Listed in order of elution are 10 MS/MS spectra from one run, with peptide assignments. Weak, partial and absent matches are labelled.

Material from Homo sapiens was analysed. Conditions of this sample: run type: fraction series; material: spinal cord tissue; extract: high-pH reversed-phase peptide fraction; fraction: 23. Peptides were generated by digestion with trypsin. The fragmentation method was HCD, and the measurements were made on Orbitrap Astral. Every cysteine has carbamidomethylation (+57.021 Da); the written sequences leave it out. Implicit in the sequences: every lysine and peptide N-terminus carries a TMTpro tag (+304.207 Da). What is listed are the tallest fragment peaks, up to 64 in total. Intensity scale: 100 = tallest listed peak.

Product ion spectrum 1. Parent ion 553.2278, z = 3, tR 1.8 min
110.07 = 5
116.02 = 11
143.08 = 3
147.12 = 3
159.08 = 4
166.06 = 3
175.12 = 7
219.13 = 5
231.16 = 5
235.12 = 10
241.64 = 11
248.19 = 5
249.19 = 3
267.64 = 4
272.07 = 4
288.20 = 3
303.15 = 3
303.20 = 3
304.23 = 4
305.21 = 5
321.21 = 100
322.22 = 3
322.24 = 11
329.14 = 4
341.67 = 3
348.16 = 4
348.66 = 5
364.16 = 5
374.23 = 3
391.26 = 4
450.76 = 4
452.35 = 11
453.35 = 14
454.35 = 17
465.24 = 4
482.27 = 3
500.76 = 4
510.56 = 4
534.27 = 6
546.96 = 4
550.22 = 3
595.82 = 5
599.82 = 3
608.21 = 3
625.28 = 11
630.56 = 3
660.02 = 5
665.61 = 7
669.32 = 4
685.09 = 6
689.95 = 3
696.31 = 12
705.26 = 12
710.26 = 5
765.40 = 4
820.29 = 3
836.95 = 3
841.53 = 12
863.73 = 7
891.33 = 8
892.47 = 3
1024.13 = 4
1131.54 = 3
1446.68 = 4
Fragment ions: 608.21 y4, 705.26 y5, 820.29 y6, 891.33 y7, 465.24 b1, 625.28 b2, 696.31 b3, 110.07 immonium H, 305.21 tag ion
Proposed sequence: CCAAADPHECY (prob. 90%)
Modified residues: only the fixed ones | Formula: C61[13C]7H101N17[15N]2O23S3 | Calculated monoisotopic mass: 1656.6655 Da | Bond coverage: 7 of 10 | Source protein: Albumin (ALB, P02768) | Protein's organism: Homo sapiens | Order taken from the database: H8-Y11

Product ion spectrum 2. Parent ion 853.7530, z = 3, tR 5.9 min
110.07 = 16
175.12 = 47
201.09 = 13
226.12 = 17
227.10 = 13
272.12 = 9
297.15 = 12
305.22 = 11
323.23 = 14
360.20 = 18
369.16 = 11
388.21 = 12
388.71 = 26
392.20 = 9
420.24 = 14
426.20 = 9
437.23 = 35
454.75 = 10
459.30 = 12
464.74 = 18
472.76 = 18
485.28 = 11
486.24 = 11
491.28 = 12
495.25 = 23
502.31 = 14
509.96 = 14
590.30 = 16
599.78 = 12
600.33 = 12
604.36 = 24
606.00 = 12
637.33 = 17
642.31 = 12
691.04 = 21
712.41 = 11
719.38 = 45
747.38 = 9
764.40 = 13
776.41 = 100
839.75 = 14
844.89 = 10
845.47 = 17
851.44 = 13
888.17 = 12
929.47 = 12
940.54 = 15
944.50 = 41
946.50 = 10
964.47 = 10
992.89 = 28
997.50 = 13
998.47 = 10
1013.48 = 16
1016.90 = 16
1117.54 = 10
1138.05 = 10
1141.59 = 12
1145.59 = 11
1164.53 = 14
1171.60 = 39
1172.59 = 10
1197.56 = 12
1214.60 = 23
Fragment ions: 175.12 y1, 420.24 b1, 491.28 b2, 604.36 b3, 719.38 b4, 776.41 b5, 944.50 b7, 226.12 int. GPA, 272.12 int. AAE, 297.15 int. GPAA, 110.07 immonium H, 305.22 tag ion
Proposed sequence: DALDGPAAEAEPEHSFDGLRR via the M+2 peak (prob. 70%)

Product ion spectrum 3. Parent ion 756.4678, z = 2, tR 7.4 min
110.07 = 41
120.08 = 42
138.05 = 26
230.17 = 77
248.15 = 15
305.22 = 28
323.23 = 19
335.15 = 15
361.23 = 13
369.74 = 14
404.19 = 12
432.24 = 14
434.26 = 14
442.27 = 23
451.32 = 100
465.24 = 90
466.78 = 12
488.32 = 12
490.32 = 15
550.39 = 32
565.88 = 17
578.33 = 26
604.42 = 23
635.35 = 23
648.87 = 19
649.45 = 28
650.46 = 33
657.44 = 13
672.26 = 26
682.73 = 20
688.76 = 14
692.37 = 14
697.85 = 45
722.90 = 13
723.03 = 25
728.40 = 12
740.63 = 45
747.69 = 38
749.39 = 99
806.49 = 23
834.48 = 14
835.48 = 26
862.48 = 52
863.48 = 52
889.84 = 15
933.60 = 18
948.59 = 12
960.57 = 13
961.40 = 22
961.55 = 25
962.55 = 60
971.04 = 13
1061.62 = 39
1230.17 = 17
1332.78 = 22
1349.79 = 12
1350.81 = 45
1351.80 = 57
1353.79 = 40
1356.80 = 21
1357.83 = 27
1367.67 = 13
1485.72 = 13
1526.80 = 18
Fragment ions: 451.32 y1, 550.39 y2, 649.45 y3, 933.60 y6, 465.24 b1, 578.33 b2, 635.35 b3, 749.39 b4, 862.48 b5, 961.55 b6, 650.46 y3 isotope, 863.48 b5 isotope, 962.55 b6 isotope
Proposed sequence: CLGNIVVK via the M+1 peak (prob. 99%)
Modified residues: only the fixed ones | Formula: C55[13C]14H121N13[15N]4O17S | Calculated monoisotopic mass: 1509.9198 Da | Bond coverage: 7 of 7 | Source protein: Acyl-CoA synthetase short-chain family member 3, mitochondrial (ACSS3, Q9H6R3) | Protein's organism: Homo sapiens | Order taken from the database: none

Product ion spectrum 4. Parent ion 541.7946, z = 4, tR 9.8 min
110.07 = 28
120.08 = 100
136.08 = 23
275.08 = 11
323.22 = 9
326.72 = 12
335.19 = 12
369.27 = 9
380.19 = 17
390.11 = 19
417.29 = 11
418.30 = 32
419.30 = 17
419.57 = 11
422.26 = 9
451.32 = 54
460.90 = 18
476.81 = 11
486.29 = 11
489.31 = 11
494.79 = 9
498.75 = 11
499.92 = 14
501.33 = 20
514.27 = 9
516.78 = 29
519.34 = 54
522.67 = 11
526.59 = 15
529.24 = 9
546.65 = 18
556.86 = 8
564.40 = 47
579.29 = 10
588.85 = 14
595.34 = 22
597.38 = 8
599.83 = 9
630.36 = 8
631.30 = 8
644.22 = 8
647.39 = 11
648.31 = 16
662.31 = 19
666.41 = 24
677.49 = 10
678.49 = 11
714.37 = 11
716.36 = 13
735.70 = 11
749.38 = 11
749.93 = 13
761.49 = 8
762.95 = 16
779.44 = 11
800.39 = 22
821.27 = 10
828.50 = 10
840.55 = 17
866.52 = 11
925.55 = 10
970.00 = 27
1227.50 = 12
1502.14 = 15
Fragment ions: 451.32 y1, 564.40 y2, 677.49 y3, 840.55 y4, 489.31 y5^2, 749.38 y9^2, 499.92 y9^3, 418.30 b1, 519.34 b2, 666.41 b3, 662.31 b8^2, 800.39 b10^2, 595.34 y7-NH3^2, 501.33 b2-H2O, 779.44 b4-H2O, 275.08 int. CN, 390.11 int. CND, 529.24 int. DHYI, 110.07 immonium H, 120.08 immonium F, 136.08 immonium Y, 678.49 y3 isotope
Proposed sequence: ITFMCNDHYILK via the M+1 peak (prob. 99%)
Modified residues: only the fixed ones | Formula: C86[13C]14H157N19[15N]4O25S2 | Calculated monoisotopic mass: 2162.1513 Da | Bond coverage: 8 of 11 | Source protein: C4b-binding protein beta chain (C4BPB, P20851) | Protein's organism: Homo sapiens | Order taken from the database: M4-D7

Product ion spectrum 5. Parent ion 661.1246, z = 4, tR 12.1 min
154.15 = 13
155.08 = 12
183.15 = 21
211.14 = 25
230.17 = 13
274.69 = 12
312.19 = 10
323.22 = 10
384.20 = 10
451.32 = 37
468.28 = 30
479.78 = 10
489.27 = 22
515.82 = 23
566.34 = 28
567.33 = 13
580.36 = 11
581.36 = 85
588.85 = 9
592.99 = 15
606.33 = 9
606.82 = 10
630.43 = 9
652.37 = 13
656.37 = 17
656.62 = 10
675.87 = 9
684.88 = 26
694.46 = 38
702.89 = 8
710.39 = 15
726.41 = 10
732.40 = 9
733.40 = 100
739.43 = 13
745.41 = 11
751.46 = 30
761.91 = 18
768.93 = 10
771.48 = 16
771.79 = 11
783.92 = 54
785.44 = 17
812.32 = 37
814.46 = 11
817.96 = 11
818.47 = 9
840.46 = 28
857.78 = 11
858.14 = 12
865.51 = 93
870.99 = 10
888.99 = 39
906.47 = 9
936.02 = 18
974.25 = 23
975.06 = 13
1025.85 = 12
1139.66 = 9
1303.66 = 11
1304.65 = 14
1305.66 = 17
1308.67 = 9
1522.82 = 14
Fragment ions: 451.32 y1, 606.82 y8^2, 656.37 y9^2, 684.88 y10^2, 733.40 y11^2, 783.92 y12^2, 840.46 y13^2, 888.99 y14^2, 468.28 b1, 581.36 b2, 694.46 b3, 751.46 b4, 865.51 b5, 675.87 y10-H2O^2, 656.62 p-H2O^4, 155.08 int. PG, 183.15 int. PL-CO, 211.14 int. PL, 312.19 int. PLT
Proposed sequence: YILGNPLTPGVTQGPQIDK with a sodium ion in place of a proton (+21.982 Da); the site is not settled (prob. 90%)
Source protein: Aldehyde dehydrogenase 1A1 (ALDH1A1, P00352) | Protein's organism: Homo sapiens

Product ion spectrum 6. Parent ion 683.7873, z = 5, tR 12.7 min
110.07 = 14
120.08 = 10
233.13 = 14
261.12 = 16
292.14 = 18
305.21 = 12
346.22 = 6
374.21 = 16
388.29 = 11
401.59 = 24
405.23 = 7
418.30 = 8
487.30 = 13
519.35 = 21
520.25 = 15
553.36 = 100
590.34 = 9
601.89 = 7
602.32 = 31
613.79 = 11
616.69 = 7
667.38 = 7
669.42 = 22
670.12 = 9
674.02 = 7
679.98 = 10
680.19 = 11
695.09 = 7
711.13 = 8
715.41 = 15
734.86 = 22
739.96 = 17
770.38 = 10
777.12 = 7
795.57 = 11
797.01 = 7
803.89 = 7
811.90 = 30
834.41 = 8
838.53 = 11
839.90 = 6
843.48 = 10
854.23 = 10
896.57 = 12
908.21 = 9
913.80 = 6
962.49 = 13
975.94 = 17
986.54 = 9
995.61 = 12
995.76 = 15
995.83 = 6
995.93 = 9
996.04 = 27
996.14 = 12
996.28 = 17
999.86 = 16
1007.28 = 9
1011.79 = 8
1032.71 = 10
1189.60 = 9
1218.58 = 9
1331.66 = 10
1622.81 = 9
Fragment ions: 374.21 y3, 487.30 y4, 602.32 y5, 715.41 y6, 843.48 y7, 1218.58 y10, 1331.66 y11, 734.86 y12^2, 1622.81 y14, 811.90 y14^2, 418.30 b1, 519.35 b2, 553.36 b5^2, 601.89 b6^2, 739.96 b8^2, 896.57 b11^2, 695.09 b14^3, 838.53 b10-NH3^2, 679.98 p-H2O^5, 680.19 p-NH3^5, 854.23 p^4, 233.13 int. PY-CO, 261.12 int. PY, 292.14 int. PGH, 405.23 int. PGHL, 520.25 int. PGHLD, 110.07 immonium H, 305.21 tag ion
Proposed sequence: ITPGKPYILTVPGHLDEMQLDIQAR via the M+1 peak (prob. 99%)
Modified residues: only the fixed ones | Formula: C142[13C]14H255N35[15N]4O43S | Calculated monoisotopic mass: 3412.9038 Da | Bond coverage: 14 of 24 | Order taken from the database: P3-K5, Y7-I8, L9-V11, P12-G13, D16-M18, Q23-R25

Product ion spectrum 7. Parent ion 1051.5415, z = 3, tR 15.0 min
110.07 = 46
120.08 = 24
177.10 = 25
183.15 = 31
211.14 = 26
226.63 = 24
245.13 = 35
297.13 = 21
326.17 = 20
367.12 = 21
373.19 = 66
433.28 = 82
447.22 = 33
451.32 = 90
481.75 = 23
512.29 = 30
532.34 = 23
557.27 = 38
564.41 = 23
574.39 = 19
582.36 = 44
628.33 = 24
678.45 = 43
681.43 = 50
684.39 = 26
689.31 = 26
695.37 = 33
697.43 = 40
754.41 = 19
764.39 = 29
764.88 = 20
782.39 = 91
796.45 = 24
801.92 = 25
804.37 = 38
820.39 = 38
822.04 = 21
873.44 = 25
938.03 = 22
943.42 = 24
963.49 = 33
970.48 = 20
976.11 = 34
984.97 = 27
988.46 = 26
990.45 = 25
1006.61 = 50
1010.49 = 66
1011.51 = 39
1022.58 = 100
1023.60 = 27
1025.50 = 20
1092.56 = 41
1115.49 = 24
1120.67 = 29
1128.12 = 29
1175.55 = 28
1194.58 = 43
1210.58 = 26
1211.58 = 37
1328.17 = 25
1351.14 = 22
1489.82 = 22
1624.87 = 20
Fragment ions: 451.32 y1, 582.36 y2, 681.43 y3, 796.45 y4, 1022.58 y6, 433.28 b1, 695.37 b3, 782.39 b4, 1010.49 b6, 1194.58 b8, 1351.14 y22-NH3^2, 764.39 b4-H2O, 754.41 a4, 373.19 int. PFQ, 557.27 int. PSPFQ, 120.08 immonium F
Proposed sequence: QFDSPMPSPFQGGSFTLP[+15.9949]LDVMK via the M+2 peak (prob. 80%); QFDSPMPSP[+15.9949]FQGGSFTLPLDVMK via the M+2 peak (prob. 5%)
Source protein: Microtubule-associated protein 2 (MAP2, P11137) | Protein's organism: Homo sapiens

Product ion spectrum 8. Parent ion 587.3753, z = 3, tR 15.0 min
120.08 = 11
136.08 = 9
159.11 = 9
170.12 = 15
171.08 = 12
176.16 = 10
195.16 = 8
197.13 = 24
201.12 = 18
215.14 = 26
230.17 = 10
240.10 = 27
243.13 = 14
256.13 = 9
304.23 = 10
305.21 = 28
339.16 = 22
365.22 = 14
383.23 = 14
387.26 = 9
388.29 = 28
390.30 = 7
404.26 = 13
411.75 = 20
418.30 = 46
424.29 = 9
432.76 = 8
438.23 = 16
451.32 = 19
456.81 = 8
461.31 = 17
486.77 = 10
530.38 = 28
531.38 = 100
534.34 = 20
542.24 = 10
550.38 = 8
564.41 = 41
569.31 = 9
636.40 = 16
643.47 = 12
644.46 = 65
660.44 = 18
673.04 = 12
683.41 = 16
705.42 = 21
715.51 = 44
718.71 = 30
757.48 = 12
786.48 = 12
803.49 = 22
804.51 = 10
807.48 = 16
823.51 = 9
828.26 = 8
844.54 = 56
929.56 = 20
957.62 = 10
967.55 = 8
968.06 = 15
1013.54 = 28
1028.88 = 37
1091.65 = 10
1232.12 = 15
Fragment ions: 451.32 y1, 564.41 y2, 803.49 y4, 418.30 b1, 531.38 b2, 644.46 b3, 715.51 b4, 844.54 b5, 957.62 b6, 390.30 a1, 305.21 tag ion
Proposed sequence: ILLAELE[-18.0106]QLK (prob. 90%)
Modified residues: dehydration on E7 | Formula: C70[13C]14H144N14[15N]4O21 | Calculated monoisotopic mass: 1759.1105 Da | Bond coverage: 8 of 9 | Source protein: Vimentin (VIM, P08670) | Protein's organism: Homo sapiens | Order taken from the database: E7-Q8

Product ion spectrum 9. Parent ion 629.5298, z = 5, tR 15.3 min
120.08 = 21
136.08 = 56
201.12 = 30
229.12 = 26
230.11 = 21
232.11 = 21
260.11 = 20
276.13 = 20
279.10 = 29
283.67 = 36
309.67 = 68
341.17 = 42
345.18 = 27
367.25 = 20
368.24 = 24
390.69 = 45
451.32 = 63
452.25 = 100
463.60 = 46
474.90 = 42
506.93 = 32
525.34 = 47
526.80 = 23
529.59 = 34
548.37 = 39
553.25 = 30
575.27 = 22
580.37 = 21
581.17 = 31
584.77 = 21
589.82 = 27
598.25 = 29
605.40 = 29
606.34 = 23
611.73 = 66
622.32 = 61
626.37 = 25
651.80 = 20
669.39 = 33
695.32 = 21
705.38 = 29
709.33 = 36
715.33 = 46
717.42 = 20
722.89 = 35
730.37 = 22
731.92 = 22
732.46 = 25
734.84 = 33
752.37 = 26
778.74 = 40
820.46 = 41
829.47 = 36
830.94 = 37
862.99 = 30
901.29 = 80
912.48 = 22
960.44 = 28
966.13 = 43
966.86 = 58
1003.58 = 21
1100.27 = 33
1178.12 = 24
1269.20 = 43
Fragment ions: 451.32 y1, 580.37 y2, 717.42 y3, 722.89 y9^2, 452.25 b1, 709.33 b3, 820.46 y11-NH3^2, 960.44 b6-CH4SO, 136.08 immonium Y
Proposed sequence: M[+15.9949]PCAEDYLSVVLNQLCVLHEK via the M+1 peak (prob. 70%)

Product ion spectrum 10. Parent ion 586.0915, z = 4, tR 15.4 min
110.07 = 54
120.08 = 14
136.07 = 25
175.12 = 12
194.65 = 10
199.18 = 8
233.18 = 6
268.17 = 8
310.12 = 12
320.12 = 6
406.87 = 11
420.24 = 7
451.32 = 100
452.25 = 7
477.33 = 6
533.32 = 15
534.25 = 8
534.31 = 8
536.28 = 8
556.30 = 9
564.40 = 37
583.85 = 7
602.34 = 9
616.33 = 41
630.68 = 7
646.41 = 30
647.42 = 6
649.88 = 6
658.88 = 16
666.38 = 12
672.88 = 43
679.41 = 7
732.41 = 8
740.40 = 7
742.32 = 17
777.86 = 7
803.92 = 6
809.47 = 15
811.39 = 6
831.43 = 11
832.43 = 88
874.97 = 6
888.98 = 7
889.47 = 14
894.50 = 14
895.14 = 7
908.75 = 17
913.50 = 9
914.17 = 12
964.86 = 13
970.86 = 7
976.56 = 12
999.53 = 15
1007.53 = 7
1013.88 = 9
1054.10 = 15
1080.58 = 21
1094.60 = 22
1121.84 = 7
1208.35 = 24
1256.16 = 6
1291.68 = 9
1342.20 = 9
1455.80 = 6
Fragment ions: 451.32 y1, 564.40 y2, 420.24 b1, 533.32 b2, 646.41 b3, 809.47 b4, 1094.60 b7, 616.33 b8^2, 672.88 b9^2, 832.43 b12^2, 888.98 b13^2, 310.12 int. GDH, 320.12 int. FGD, 110.07 immonium H, 120.08 immonium F, 136.07 immonium Y
Proposed sequence: DILYIGDHIFGDILK via the M+1 peak (prob. 99%)
Modified residues: only the fixed ones | Formula: C98[13C]14H176N20[15N]4O29 | Calculated monoisotopic mass: 2339.3386 Da | Bond coverage: 10 of 14 | Order taken from the database: I5-D7, F10-D12